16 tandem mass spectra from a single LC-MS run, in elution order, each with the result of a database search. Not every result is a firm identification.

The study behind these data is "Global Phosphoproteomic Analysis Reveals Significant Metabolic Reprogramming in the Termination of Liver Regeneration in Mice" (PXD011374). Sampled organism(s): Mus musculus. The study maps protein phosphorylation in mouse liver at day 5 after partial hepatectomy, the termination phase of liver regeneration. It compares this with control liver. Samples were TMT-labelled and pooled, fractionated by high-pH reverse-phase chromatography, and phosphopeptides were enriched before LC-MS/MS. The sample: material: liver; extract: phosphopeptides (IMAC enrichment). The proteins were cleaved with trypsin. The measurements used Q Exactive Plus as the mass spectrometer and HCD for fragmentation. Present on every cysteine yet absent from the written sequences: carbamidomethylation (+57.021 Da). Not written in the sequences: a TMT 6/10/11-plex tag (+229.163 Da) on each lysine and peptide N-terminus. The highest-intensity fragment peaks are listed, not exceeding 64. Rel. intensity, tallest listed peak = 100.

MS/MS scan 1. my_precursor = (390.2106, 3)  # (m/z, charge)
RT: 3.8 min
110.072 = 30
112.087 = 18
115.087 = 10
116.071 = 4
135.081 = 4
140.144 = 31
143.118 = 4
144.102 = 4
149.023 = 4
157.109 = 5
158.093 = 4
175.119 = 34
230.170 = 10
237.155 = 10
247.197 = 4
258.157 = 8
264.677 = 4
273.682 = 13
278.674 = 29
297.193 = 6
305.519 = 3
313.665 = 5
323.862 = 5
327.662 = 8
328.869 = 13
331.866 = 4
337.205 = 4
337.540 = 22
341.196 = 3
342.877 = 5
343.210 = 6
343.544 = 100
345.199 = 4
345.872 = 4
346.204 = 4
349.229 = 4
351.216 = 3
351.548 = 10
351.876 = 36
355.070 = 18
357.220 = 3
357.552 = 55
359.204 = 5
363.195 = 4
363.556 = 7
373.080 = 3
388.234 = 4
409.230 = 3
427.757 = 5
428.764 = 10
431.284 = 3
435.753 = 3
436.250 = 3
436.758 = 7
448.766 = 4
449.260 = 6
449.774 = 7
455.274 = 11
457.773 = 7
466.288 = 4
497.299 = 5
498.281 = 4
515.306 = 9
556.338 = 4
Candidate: none found

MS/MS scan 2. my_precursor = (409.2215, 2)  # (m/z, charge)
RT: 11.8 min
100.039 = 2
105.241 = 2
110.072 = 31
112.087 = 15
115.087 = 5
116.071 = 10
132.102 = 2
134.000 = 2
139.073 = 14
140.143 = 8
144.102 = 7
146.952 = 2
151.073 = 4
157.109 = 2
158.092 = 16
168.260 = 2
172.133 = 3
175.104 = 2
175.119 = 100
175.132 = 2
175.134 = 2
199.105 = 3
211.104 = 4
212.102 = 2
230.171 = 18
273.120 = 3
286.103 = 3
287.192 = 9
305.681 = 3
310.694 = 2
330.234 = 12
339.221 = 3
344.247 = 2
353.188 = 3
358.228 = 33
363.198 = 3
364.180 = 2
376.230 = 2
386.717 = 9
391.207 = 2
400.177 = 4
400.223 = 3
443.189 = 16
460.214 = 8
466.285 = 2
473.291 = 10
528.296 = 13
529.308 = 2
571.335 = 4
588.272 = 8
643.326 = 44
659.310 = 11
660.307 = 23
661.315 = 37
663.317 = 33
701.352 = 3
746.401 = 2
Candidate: unassigned

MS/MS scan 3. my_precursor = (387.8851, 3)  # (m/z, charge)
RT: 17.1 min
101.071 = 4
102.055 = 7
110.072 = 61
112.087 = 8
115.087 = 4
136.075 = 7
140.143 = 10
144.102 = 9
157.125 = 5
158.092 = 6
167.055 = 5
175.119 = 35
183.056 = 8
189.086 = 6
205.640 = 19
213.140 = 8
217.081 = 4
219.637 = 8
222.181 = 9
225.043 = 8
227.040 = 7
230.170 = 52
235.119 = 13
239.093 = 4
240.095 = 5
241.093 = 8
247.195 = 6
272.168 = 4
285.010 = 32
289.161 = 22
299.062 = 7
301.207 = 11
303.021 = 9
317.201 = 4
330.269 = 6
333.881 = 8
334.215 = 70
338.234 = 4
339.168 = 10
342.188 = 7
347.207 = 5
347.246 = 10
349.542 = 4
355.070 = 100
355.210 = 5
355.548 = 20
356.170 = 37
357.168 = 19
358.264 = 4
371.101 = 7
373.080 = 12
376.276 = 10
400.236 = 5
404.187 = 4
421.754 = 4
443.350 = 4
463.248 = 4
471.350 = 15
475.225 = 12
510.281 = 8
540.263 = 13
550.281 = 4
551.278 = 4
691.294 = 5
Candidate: unassigned

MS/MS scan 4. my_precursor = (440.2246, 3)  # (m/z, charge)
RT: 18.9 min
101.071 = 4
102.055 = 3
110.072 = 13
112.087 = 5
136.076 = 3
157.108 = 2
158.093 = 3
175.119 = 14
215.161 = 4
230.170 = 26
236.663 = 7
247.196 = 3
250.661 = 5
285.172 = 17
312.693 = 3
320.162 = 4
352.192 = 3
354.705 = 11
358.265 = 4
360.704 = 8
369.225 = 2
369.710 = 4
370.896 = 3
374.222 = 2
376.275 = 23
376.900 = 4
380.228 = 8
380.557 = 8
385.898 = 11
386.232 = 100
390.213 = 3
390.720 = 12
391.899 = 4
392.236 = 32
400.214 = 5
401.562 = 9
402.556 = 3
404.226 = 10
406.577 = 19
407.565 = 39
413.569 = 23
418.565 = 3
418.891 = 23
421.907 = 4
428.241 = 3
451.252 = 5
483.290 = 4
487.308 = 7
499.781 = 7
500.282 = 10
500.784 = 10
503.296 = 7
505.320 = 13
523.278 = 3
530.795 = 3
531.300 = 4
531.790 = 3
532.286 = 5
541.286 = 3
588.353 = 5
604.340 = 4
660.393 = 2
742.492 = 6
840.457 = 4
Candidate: S(ph)QHRPTQR
Estimated confidence: very low, 30%
Fragment assignments: 407.565 is precursor-H3PO4+++, 230.170 is intact tag, 175.119 is y1, 110.072 is imm(H), 404.226 is y3, 360.704 is b4-H3PO4++, 112.087 is imm(R-NH3), 101.071 is imm(Q), 158.093 is y1-NH3, 157.108 is y1-H2O

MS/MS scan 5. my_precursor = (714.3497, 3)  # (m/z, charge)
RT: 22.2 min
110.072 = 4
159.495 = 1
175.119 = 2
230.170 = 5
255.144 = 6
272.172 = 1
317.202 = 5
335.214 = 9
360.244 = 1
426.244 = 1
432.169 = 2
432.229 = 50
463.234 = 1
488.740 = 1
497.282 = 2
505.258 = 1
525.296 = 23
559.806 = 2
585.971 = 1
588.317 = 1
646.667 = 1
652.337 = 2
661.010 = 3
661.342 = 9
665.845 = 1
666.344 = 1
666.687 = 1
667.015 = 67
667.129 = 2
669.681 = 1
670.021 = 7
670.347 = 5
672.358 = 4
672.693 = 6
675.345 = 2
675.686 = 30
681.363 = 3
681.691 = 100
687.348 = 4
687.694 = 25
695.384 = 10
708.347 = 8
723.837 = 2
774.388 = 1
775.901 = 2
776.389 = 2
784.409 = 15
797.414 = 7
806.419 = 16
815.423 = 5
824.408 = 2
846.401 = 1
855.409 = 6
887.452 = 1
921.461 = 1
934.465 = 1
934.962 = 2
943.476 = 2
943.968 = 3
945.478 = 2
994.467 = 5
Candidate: none found

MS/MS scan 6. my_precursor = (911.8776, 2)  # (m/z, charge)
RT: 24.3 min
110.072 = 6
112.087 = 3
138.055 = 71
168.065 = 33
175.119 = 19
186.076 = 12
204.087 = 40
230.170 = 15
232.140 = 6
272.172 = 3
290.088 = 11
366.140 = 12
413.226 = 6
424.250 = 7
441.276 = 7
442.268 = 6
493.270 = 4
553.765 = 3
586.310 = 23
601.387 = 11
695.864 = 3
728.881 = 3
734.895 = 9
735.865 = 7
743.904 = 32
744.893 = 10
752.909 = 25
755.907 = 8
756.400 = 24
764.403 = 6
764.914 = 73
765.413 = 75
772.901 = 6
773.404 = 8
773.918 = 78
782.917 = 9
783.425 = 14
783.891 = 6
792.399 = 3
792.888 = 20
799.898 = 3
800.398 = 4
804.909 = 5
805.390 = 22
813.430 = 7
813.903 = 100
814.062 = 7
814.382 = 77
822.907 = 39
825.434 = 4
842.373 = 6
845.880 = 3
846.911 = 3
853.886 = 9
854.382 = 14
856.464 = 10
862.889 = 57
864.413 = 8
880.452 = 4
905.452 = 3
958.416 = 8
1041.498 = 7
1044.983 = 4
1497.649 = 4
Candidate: unidentified

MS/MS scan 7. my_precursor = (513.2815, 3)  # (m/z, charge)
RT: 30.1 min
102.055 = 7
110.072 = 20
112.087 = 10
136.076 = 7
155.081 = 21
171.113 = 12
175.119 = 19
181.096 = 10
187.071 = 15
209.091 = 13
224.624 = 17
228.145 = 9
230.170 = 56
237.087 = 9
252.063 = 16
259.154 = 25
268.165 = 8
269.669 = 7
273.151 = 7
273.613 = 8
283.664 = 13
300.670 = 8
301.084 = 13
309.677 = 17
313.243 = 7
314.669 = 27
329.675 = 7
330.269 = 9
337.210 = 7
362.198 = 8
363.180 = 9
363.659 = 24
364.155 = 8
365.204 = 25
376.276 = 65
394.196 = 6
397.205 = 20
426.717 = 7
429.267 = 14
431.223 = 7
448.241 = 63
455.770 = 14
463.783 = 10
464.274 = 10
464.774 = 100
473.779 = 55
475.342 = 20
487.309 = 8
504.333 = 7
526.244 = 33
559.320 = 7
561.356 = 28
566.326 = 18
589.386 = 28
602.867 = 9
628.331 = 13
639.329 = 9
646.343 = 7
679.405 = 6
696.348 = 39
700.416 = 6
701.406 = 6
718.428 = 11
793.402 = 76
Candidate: unidentified

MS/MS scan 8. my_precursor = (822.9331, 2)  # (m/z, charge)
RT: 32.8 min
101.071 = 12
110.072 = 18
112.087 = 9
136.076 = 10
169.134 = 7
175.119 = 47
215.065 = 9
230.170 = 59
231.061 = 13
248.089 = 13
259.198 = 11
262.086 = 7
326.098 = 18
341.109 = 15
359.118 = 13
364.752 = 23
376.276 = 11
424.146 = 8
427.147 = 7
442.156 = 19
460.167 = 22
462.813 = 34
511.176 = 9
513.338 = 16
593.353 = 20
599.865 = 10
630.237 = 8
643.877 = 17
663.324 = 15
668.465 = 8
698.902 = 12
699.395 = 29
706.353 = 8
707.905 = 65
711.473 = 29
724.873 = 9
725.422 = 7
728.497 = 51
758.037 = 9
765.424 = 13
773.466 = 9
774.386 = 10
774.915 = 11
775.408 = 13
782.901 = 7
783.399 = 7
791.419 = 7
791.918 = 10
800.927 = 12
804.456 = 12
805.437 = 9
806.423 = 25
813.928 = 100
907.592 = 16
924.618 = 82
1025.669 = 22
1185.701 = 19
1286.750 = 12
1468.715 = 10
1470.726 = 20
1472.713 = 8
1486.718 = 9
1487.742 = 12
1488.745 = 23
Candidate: none found

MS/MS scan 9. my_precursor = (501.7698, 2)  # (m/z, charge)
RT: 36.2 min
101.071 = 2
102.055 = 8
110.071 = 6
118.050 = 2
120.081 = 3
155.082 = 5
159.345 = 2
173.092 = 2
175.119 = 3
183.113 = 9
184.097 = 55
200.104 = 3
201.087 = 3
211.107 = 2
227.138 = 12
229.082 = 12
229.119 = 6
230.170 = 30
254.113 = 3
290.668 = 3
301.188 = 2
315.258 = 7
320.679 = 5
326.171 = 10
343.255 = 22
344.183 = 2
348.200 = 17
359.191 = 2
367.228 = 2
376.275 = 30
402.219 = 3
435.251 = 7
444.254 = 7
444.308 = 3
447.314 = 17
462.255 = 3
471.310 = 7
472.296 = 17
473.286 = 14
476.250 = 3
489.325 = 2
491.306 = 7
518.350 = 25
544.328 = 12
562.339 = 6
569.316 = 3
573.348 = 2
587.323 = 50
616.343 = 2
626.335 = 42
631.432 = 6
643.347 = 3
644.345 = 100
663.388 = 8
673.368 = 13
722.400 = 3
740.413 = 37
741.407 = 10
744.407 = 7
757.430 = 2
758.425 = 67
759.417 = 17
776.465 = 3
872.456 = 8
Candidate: unidentified

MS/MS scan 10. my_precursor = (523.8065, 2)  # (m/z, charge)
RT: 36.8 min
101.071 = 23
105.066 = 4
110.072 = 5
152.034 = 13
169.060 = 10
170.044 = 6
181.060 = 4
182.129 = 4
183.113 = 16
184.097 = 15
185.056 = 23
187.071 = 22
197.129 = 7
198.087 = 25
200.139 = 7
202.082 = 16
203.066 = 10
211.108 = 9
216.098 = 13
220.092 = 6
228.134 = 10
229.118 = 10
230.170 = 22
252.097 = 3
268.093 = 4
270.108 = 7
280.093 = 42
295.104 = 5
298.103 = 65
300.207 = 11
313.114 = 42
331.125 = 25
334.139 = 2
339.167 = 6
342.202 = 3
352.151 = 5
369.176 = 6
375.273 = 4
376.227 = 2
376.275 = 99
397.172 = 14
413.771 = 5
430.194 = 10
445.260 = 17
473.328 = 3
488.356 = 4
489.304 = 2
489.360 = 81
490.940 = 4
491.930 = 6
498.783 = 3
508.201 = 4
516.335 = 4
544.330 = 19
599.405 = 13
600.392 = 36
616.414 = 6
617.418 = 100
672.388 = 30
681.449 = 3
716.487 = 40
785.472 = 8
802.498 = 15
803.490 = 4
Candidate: unassigned

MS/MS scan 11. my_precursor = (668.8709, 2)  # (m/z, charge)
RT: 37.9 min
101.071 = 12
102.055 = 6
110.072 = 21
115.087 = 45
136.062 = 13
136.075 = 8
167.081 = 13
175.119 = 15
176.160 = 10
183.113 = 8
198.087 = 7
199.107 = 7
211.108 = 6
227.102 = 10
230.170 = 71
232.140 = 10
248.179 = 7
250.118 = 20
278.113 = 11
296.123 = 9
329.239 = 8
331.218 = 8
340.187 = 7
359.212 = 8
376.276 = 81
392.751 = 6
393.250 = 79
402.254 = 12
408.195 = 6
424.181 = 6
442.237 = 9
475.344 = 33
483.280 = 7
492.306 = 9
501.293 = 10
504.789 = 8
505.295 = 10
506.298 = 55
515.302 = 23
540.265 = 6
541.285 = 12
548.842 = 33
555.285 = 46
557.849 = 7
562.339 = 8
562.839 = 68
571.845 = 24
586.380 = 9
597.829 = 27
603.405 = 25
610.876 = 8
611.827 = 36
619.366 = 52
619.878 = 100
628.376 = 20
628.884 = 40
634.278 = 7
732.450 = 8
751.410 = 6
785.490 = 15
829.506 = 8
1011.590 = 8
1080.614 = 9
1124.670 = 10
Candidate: none found

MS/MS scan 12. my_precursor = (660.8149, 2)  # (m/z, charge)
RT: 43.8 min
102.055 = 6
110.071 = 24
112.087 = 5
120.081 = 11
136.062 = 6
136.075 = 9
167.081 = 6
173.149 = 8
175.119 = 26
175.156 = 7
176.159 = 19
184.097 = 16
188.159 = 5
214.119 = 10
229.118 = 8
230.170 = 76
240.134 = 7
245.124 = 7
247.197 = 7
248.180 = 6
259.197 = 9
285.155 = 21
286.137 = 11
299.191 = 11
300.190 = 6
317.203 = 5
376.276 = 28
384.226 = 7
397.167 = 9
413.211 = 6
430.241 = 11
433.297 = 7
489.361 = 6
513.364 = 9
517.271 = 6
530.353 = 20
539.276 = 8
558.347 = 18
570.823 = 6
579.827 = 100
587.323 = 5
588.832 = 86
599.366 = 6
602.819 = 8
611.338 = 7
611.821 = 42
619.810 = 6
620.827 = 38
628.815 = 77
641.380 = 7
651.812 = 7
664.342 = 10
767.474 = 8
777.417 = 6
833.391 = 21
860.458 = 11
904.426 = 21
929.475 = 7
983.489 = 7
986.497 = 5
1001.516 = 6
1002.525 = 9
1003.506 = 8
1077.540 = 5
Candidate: S(ph)M(ox)IFSPASR
Estimated confidence: fairly high, 90%
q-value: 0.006
Fragment assignments: 628.815 is precursor-CH4SO++, 230.170 is intact tag, 611.821 is precursor-H3PO4++, 175.119 is y1, 120.081 is imm(F), 860.458 is y8-CH4SO, 430.241 is y4, 664.342 is y6, 397.167 is b1, 245.124 is y2-NH3, 651.812 is precursor-H2O++, 777.417 is y7, 413.211 is y4-NH3, 517.271 is y5, 112.087 is imm(R-NH3)

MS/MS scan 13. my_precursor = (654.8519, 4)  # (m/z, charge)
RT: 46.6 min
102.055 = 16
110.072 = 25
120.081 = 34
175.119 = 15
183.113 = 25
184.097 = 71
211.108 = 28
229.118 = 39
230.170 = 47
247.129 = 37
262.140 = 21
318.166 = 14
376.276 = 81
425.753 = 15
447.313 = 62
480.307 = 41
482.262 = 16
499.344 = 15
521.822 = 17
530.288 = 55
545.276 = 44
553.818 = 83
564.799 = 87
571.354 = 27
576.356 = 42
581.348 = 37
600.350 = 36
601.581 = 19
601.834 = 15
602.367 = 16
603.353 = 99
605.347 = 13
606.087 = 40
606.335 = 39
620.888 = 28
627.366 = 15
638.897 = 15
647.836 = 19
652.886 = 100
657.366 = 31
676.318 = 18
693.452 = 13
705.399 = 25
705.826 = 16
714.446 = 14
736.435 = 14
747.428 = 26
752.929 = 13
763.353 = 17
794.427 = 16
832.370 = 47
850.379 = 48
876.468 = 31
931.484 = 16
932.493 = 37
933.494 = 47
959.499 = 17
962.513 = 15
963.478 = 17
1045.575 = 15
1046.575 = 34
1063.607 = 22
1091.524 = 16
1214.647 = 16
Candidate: KGESVM(ox)VVPTLS(ph)EEEAK
Estimated confidence: medium, 70%
Lower-ranked matches: KGESVM(ox)VVPT(ph)LSEEEAK (very low, 25%)
Too few site-determining ions to place the modification firmly.
Fragment assignments (top candidate): 652.886 is b8++, 603.353 is b7++, 553.818 is b6++, 376.276 is y1, 447.313 is y2, 230.170 is intact tag, 576.356 is y3, 657.366 is y10-H3PO4++, 705.399 is y4, 1214.647 is y9-H3PO4, 102.055 is imm(E)

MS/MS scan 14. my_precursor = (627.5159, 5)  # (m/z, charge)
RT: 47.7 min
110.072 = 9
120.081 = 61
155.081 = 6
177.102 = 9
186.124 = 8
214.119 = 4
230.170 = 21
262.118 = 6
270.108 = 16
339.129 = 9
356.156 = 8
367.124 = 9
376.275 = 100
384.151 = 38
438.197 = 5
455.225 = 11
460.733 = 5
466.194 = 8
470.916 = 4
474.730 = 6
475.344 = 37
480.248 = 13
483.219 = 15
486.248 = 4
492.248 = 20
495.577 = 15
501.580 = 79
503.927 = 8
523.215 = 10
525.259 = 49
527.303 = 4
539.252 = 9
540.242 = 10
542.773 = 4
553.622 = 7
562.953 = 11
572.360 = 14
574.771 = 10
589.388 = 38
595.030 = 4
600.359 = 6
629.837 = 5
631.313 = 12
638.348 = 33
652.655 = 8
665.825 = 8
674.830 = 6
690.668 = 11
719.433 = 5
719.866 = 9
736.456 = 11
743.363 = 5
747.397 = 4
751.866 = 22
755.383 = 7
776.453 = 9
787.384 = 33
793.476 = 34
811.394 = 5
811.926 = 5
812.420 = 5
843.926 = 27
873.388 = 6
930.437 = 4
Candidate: unknown

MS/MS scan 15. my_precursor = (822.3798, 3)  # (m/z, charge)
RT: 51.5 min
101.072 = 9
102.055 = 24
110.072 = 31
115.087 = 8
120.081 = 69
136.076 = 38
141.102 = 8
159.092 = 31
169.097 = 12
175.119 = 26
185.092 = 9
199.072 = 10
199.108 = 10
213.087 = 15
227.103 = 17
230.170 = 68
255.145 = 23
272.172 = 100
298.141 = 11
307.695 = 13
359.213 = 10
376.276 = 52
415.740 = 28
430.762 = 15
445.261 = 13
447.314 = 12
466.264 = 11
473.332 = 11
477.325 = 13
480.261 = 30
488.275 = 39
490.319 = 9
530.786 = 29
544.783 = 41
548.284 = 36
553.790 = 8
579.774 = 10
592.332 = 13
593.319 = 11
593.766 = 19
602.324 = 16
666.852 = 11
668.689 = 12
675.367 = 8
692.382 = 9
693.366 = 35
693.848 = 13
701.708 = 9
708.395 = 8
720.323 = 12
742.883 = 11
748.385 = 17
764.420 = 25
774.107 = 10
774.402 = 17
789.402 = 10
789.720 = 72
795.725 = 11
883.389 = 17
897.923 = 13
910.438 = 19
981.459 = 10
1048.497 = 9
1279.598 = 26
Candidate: EVRFS(ph)EEPAEVYGDFEPR
Estimated confidence: high, 99%
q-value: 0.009
Fragment assignments: 272.172 is y2, 789.720 is precursor-H3PO4+++, 120.081 is imm(F), 230.170 is intact tag, 544.783 is b7-H3PO4++, 136.076 is imm(Y), 548.284 is y4, 480.261 is b6-H3PO4++, 415.740 is b5-H3PO4++, 175.119 is y1, 1279.598 is y11, 102.055 is imm(E), 255.145 is y2-NH3, 910.438 is b5-H2O, 593.766 is b7++, 227.103 is internal EP, 883.389 is y7, 307.695 is b3++, 169.097 is internal PA, 298.141 is internal EPA, 742.883 is b11-H3PO4++, 199.108 is internal EP-CO, 359.213 is b1, 1048.497 is b16-H3PO4++, 141.102 is internal PA-CO

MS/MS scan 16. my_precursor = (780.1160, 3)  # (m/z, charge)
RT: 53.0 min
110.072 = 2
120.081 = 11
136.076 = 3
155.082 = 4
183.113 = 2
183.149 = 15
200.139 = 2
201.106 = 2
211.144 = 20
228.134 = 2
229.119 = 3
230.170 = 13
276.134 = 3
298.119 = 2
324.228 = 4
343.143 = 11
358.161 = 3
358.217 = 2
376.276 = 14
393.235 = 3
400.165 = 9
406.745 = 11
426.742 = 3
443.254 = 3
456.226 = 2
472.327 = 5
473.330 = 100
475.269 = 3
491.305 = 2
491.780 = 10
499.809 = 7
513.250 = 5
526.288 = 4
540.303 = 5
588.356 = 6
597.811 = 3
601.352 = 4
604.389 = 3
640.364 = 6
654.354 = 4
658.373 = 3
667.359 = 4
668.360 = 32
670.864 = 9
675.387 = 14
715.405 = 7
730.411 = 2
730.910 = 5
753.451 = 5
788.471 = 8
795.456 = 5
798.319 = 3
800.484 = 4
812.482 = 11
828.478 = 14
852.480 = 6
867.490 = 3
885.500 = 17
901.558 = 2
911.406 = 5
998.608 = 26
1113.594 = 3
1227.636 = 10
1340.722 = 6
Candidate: unidentified